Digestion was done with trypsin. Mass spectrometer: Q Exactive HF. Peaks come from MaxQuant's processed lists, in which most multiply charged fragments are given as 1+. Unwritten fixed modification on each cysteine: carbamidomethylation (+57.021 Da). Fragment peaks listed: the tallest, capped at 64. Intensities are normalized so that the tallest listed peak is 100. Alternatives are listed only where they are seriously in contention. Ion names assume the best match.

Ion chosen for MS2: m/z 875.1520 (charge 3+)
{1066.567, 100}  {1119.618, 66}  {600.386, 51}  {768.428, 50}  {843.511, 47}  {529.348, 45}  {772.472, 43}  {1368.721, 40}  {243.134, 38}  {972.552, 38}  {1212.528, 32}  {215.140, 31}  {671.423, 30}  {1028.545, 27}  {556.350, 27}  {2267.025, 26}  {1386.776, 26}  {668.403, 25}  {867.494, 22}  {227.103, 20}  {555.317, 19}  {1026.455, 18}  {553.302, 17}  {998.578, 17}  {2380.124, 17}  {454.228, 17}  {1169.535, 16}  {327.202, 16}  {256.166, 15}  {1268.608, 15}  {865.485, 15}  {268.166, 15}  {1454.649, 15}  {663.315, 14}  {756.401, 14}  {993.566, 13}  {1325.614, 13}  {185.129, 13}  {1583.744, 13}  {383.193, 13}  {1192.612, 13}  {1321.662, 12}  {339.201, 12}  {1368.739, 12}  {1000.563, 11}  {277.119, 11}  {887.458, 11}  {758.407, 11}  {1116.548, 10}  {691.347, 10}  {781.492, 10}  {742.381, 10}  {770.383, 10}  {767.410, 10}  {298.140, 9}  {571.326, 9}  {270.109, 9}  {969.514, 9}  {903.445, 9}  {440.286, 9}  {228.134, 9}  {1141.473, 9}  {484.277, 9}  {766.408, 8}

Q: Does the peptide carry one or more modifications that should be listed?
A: Modifications to report: none.

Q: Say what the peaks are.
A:
529.348	y5
600.386	y6 +A
671.423	y7 +A
772.472	y8 +T
843.511	y9 +A
972.552	y10 +E
1119.618	y11 +F
1386.776	y14 +PAV
758.407	y15(2+) +E
185.129	b2 +AL
256.166	b3 +A
327.202	b4 +A
440.286	b5 +L
555.317	b6 +D
668.403	b7 +L
781.492	b8 +L
969.514	y19-H2O(2+)
993.566	b10-H2O
268.166	internal-PAV
298.140	internal-EPA

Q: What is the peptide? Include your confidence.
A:
1) ALAALDLLTEPEPAVFEATAAGALLR, 0.99

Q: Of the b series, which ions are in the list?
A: b2, b3, b4, b5, b6, b7 and b8.